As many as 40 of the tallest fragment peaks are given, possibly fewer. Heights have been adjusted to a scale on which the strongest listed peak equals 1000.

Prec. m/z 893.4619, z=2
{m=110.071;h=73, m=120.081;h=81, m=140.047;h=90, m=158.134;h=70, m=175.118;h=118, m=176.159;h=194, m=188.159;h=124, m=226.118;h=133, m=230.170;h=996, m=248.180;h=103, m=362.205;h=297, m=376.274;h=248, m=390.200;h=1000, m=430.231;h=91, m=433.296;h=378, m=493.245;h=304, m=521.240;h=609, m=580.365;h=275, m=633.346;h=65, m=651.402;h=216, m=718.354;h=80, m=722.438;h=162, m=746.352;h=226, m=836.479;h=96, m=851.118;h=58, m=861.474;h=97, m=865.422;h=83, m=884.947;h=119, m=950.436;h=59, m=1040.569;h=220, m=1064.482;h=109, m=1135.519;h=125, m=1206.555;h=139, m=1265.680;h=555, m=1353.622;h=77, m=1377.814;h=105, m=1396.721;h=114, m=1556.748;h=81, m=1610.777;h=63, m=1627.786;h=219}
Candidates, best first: {"[+229.1629]-C[+57.0215]MPQFGNAAFGK[+229.1629]": 0.99}
PTMs: a TMT 6/10/11-plex tag on the N-terminus, carbamidomethylation on C1 and a TMT 6/10/11-plex tag on K12 | Elemental formula: C74[13C]8H126N18[15N]2O20S2 | Theoretical neutral mass: 1784.9108 Da | Precursor error: -0.9 ppm | Cleavages seen: 9 of 11 | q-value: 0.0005 | Source protein: Laminin subunit gamma-1 (NEMVEDRAFT_v1g119462, A7SIF3) | Location: 31-42 | Taxon: Nematostella vectensis | Order taken from the database: P3-Q4, F5-G6
Interpreted peaks:
{m=110.071;h=73 (n/a), m=120.081;h=81 (immonium F), m=140.047;h=90 (n/a), m=158.134;h=70 (n/a), m=175.118;h=118 (n/a), m=176.159;h=194 (n/a), m=188.159;h=124 (n/a), m=226.118;h=133 (int(PQ)), m=230.170;h=996 (intact tag), m=248.180;h=103 (n/a), m=362.205;h=297 (a1), m=376.274;h=248 (y1), m=390.200;h=1000 (b1), m=430.231;h=91 (n/a), m=433.296;h=378 (y2), m=493.245;h=304 (a2), m=521.240;h=609 (b2), m=580.365;h=275 (y3), m=633.346;h=65 (y10²⁺), m=651.402;h=216 (y4), m=718.354;h=80 (a4), m=722.438;h=162 (y5), m=746.352;h=226 (b4), m=836.479;h=96 (y6), m=851.118;h=58 (n/a), m=861.474;h=97 (n/a), m=865.422;h=83 (n/a), m=884.947;h=119 (p-NH3²⁺), m=950.436;h=59 (b6), m=1040.569;h=220 (y8), m=1064.482;h=109 (b7), m=1135.519;h=125 (b8), m=1206.555;h=139 (b9), m=1265.680;h=555 (y10), m=1353.622;h=77 (b10), m=1377.814;h=105 (n/a), m=1396.721;h=114 (y11), m=1556.748;h=81 (n/a), m=1610.777;h=63 (n/a), m=1627.786;h=219 (n/a)}

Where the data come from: The sample was prepared from Nematostella vectensis. Sample conditions: material: decellularized mesoglea (extracellular matrix). Enzyme: trypsin. Run on Q Exactive.